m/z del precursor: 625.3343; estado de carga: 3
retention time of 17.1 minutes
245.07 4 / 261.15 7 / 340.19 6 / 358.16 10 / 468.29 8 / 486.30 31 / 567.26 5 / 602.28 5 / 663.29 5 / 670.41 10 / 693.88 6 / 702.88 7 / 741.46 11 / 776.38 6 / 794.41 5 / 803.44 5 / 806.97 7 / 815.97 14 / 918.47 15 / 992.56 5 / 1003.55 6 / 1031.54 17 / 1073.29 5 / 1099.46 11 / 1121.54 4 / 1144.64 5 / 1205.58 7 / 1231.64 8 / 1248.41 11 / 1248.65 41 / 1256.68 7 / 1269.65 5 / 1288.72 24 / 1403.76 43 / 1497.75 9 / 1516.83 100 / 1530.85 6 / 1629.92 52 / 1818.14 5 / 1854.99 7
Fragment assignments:
mz,ion
245.07,b2
261.15,y2
358.16,b3
468.29,y4-H2O
486.30,y4
567.26,b9++
670.41,y6
693.88,y12-NH3++
741.46,y7
806.97,y14-NH3++
1288.72,y11
1403.76,y12
1516.83,y13
1629.92,y14
Assignment: DEILDYRDLAALPKNK (confidence 99%)
Mods: none; Chemical formula: C83H136N22O27; Theoretical neutral mass: 1872.9945 Da; Matched intensity: 58%; Cleavages seen: 8 of 15; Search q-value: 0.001; Measured neutral mass: 1872.981 Da; Order not shown by the fragments: D1-E2, Y6-L9, A11-L12, P13-K14, N15-K16

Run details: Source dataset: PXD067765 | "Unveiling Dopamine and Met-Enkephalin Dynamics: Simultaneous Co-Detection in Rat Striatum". The sample is from Rattus norvegicus. The sample: material: striatal slice releasate; extract: C18 microbead capture. Digestion: none; peptides measured without protease treatment. Mass spectrometer: timsTOF Pro 2.